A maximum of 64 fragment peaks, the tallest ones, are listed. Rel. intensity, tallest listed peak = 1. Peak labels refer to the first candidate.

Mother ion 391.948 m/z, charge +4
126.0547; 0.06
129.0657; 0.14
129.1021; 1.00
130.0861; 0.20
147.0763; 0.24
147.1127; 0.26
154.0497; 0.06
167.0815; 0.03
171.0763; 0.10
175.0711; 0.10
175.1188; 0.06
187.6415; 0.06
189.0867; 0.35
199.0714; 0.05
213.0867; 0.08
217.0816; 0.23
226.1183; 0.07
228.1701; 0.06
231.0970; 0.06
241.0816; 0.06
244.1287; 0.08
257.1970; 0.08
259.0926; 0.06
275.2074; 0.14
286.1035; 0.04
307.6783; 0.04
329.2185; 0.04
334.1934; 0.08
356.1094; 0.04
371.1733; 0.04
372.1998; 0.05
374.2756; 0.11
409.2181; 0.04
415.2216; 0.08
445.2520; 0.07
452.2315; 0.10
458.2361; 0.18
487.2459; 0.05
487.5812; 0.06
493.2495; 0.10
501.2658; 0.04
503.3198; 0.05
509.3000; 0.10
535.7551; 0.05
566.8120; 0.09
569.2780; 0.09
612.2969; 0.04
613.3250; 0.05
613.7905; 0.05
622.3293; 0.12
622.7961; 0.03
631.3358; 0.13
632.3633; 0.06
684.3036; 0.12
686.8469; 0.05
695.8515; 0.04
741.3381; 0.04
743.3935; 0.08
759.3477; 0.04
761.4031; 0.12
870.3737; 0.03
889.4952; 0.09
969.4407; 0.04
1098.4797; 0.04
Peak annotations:
* 147.1127 = y1
* 275.2074 = y2
* 374.2756 = y3
* 187.6415 = y3²⁺
* 503.3198 = y4
* 632.3633 = y5
* 761.4031 = y6
* 889.4952 = y7
* 445.2520 = y7²⁺
* 509.3000 = y8²⁺
* 566.8120 = y9²⁺
* 631.3358 = y10²⁺
* 695.8515 = y11²⁺
* 493.2495 = y12³⁺
* 175.0711 = b2
* 129.1021 = y1-H2O
* 130.0861 = y1-NH3
* 257.1970 = y2-H2O
* 307.6783 = y5-H2O²⁺
* 743.3935 = y6-H2O
* 372.1998 = y6-H2O²⁺
* 622.3293 = y10-H2O²⁺
* 686.8469 = y11-H2O²⁺
* 286.1035 = b3-H2O
* 147.0763 = a2
* 501.2658 = int EDKK
First choice: SSEEDKKEEEVKK 0.99
Mods: none | Bond coverage: 12 of 12 | Organism: Homo sapiens | Neutral mass: 1563.763 Da

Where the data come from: The biological material was derived from Homo sapiens. The sample: clinical group: histologically normal; time: adult; material: B cells; extract: basic reversed-phase peptide fractionation; method: basic reversed-phase fractionation, LTQ Orbitrap Elite; fraction: 07. Protein cleavage by trypsin. Ion dissociation was performed by HCD.